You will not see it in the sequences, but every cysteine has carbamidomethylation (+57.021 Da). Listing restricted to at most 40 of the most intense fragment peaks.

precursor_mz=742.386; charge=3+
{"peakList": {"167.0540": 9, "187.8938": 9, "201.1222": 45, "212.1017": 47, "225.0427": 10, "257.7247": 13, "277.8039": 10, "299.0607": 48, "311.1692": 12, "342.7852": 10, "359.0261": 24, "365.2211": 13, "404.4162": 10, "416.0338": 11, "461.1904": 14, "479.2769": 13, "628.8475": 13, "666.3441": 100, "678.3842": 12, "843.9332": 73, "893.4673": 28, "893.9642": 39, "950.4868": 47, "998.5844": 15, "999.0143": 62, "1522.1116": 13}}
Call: DIPNVSDEVLADLDERGIVR
Estimated probability: 90%
Calculated monoisotopic mass: 2224.1335 Da
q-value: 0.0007
Species: Mycolicibacterium smegmatis
Precursor neutral mass: 2224.136 Da
Fragment assignments: 365.2211 y6++, 479.2769 y8++, 628.8475 y11++, 678.3842 y12++, 843.9332 y15++, 893.4673 y16++, 950.4868 y17++, 999.0143 y18++, 666.3441 y18+++, 201.1222 a2+, 212.1017 int. PN, 311.1692 int. PNV, 893.9642 y16++ 13C

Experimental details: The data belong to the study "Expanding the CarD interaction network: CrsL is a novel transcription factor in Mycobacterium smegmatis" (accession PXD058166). The sample was sourced from Mycolicibacterium smegmatis. FLAG pull-downs were used to find interaction partners of the essential transcription factor CarD and of ApeB in Mycobacterium smegmatis. Eluates from CarD-FLAG, ApeB-FLAG and untagged wild-type strains were analysed at exponential and stationary growth phase, one run each. Recorded for this sample: material: cells; genotype: wild type (untagged); time: exponential phase (6 h); medium: Middlebrook 7H9 with 0.2% glycerol and 0.05% Tween 80; extract: anti-FLAG immunoprecipitation eluate. Protease used: trypsin. These are HCD spectra acquired on Orbitrap Fusion Lumos.